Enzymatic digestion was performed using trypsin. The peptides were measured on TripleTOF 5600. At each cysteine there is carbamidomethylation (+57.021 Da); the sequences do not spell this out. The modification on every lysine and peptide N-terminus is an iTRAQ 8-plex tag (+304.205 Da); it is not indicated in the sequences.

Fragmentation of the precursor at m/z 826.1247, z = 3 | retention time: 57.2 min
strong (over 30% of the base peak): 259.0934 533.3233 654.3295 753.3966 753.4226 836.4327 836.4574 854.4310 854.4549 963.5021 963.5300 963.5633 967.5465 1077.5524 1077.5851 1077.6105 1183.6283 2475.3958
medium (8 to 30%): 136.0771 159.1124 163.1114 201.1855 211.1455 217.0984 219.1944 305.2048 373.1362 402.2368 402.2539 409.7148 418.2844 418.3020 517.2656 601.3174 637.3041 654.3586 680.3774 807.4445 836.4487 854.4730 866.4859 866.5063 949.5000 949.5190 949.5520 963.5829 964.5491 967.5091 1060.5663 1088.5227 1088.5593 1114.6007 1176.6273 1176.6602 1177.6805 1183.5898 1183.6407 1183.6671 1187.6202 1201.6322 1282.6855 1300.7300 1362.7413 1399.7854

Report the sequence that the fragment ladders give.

Neutral mass 2475.352 Da (precursor m/z 826.1247, 3+).

y series read C-terminus first; origin at water plus a proton (19.018):
y(n) 402.2539: +383.2361 = an unread stretch
y(n) 517.2656: +115.0117 = D
y(n) 654.3295: +137.0639 = H
y(n) 753.3966: +99.0671 = V
y(n) 866.4859: +113.0893 = L/I
y(n) 963.5300: +97.0441 = P
y(n) 1077.5851: +114.0551 = N
y(n) 1176.6602: +99.0751 = V
y(n) 1362.7413: +186.0811 = a mass that would fit W, or A + D, or E + G, or S + V
Going from the last y ion to the whole peptide (MH+): 1113.62 = an unread stretch

Reading from the N-terminal end, the b series starts at a proton (1.007):
b1 418.3020: +417.2947 = L/I with the terminal +304.21
b2 533.3233: +115.0213 = D
b(n) 854.4549: +321.1316 = an unread stretch
b(n) 967.5465: +113.0916 = L/I
b(n) 1114.6007: +147.0542 = F
b(n) 1201.6322: +87.0315 = S
b(n) 1399.7854: +198.1532 = maybe V + V

Across the two ladders, b 1201.6322 to the complement of y 1176.6602: 99.07 = V

Combined: LD[gap 321.1316]LFSVVNPLVHD[gap 383.2361]. These steps give only the mass of each gap. Mass does not tell L from I, so L stands for either.

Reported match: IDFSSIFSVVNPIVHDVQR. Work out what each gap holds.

The gap of 321.1316 is FSS, calculated 321.132.
The gap of 383.2361 is VQR, calculated 383.228.
Total: 2475.343 Da calculated, 2475.352 Da from the precursor.

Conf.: almost certain
Fragment matches: y3+ (402.2539); y4+ (517.2656); y5+ (654.3295); y6+ (753.3966); y7+ (866.4859); y8+ (963.5300); y9+ (1077.5851); y10+ (1176.6602); y12+ (1362.7413); b1+ (418.3020); b2+ (533.3233); b5+ (854.4549); b6+ (967.5465); b7+ (1114.6007); b8+ (1201.6322); b9+ (1300.7300); b10+ (1399.7854); y5-NH3+ (637.3041); y9-NH3+ (1060.5663); y17-H2O++ (963.5021); b5-H2O+ (836.4487); b6-H2O+ (949.5190); b8-H2O+ (1183.6283); b9-H2O+ (1282.6855); internal-PI (211.1455)